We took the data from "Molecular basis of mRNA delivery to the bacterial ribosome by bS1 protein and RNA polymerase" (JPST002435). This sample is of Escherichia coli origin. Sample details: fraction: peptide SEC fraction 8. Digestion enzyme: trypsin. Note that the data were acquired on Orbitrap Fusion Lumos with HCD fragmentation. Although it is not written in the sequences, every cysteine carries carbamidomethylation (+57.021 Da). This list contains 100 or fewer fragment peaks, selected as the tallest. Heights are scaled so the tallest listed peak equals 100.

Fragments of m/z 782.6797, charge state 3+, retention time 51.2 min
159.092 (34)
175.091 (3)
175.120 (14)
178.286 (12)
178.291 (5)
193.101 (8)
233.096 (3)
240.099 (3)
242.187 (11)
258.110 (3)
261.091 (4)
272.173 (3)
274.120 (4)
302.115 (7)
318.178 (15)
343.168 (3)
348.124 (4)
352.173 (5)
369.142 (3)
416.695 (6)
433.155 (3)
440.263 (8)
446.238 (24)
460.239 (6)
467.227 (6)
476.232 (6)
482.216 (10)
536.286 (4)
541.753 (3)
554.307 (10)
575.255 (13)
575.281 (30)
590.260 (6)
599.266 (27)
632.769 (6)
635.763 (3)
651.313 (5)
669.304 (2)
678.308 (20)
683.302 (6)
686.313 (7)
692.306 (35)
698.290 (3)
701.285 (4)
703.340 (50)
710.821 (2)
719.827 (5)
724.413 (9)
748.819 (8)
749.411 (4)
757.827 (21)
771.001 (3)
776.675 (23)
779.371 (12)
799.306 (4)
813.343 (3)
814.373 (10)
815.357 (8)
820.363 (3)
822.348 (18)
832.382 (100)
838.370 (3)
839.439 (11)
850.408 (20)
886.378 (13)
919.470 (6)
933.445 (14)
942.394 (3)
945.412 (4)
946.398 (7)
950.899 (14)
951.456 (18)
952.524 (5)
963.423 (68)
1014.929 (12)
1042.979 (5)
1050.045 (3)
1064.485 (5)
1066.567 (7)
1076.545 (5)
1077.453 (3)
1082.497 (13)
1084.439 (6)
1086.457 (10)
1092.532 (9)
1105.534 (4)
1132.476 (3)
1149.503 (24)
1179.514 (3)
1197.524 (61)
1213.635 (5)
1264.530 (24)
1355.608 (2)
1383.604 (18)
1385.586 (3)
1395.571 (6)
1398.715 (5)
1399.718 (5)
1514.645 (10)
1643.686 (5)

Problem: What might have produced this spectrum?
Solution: {"IGEVHDGAATMDWMEQEQE[Methyl]R": 0.90}

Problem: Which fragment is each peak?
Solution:
159.092	W immonium
175.120	y1
233.096	int(TM)
240.099	int(EQ-18)
258.110	int(EQ)
261.091	int(ME)
274.120	int(DW-28)
302.115	int(DW)
318.178	y2
343.168	y5-18^2+
348.124	int(TMD)
352.173	y5^2+
416.695	y6^2+
433.155	int(MDW)
446.238	y3
467.227	b10-18^2+
476.232	b10^2+
482.216	y7^2+
536.286	b5
541.753	b11^2+
575.255	y8^2+
575.281	y4
590.260	b12-18^2+
599.266	b12^2+
632.769	y9^2+
651.313	b6
683.302	b13-18^2+
686.313	y5-17
692.306	b13^2+
698.290	y10^2+
703.340	y5
748.819	y11^2+
757.827	b14^2+
776.675	precursor-18^3+
779.371	b8
813.343	b15-18^2+
814.373	y6-18
815.357	y6-17
822.348	b15^2+
832.382	y6
850.408	b9
886.378	b16^2+
933.445	b10-18
942.394	b17-17^2+
945.412	y7-18
946.398	y7-17
950.899	b17^2+
951.456	b10
963.423	y7
1014.929	b18^2+
1064.485	b11-18
1077.453	b19-18^2+
1082.497	b11
1086.457	b19^2+
1132.476	y8-17
1149.503	y8
1179.514	b12-18
1197.524	b12
1264.530	y9
1355.608	a13
1383.604	b13
1395.571	y10
1514.645	b14
1643.686	b15

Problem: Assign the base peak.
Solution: The signal at m/z 832.382 corresponds to y6, namely the last 6 residues (EQEQER), charge 1+.